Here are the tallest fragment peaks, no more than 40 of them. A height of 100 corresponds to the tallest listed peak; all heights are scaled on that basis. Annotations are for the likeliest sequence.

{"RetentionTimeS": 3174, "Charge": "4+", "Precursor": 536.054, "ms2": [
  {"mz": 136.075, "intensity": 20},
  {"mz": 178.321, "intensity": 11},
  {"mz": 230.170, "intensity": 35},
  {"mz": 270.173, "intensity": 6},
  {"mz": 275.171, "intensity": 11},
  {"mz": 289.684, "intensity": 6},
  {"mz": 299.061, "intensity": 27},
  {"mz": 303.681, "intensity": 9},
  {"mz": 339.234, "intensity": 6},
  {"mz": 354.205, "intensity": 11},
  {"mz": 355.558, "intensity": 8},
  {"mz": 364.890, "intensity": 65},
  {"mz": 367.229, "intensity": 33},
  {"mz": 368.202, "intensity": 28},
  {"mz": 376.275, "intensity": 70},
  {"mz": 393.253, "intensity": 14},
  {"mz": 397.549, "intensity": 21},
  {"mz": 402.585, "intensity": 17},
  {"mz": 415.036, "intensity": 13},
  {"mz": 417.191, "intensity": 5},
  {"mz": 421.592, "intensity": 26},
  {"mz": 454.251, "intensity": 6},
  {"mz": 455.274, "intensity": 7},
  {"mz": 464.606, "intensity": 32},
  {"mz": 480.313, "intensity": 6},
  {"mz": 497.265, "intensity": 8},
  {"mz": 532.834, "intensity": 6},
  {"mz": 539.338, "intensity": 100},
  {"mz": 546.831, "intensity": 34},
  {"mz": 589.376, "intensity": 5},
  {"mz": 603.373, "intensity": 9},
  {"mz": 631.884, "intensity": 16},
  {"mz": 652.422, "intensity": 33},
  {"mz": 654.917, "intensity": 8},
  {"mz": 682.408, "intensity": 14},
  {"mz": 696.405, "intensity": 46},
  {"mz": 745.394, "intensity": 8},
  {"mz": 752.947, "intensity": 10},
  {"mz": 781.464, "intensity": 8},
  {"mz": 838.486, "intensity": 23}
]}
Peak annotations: 376.275 [y1 +K(tmt)], 539.338 [y2 +Y], 270.173 [y2^2+], 652.422 [y3 +L], 781.464 [y4 +E], 838.486 [y5 +G], 654.917 [y7^2+ +K(tmt)L], 367.229 [b1 +(tmt)-H], 480.313 [b2 +I], 417.191 [b5^2+ +S(ph)GE], 397.549 [b6^3+ +K(tmt)], 454.251 [b8^3+ +LG], 745.394 [b9^2+ +E], 497.265 [b9^3+], 275.171 [b3-H3PO4^2+], 303.681 [b4-H3PO4^2+], 368.202 [b5-H3PO4^2+], 546.831 [b6-H3PO4^2+], 603.373 [b7-H3PO4^2+], 631.884 [b8-H3PO4^2+], 696.405 [b9-H3PO4^2+], 752.947 [b10-H3PO4^2+], 339.234 [a1], 136.075 [imm Y], 230.170 [whole tag]
Assignment: (tmt)-HIS(ph)GEK(tmt)LGELYK(tmt)
Probability correct: 0.99
Mods: a TMT 6/10/11-plex tag on the N-terminus, phosphorylation on S3, a TMT 6/10/11-plex tag on K6 and a TMT 6/10/11-plex tag on K12
Calculated mass: 2140.1902 Da
Share of listed intensity explained: 68%
Bond coverage: 9 of 11
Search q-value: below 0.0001
Taxon: Mus musculus

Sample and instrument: Organism: Mus musculus. The study asks how the natural compound Corylin delays aging in mice, using proteome, phosphoproteome and lysine acetylome profiling of quadriceps, kidney and liver from male and female mice. Young, aged, and aged Corylin-treated mice are compared, with samples multiplexed by TMT 10-plex labeling alongside a pooled reference channel. These runs are the phosphoproteome part. Sample conditions: strain: C57BL/6J; material: quadriceps muscle; extract: TiO2 phosphopeptide enrichment (acetyl-lysine flow-through); sex: female; mixed groups: young, aged, aged + Corylin, pooled reference. The proteins were cleaved with trypsin. The experiment used Orbitrap Fusion Lumos as its mass spectrometer.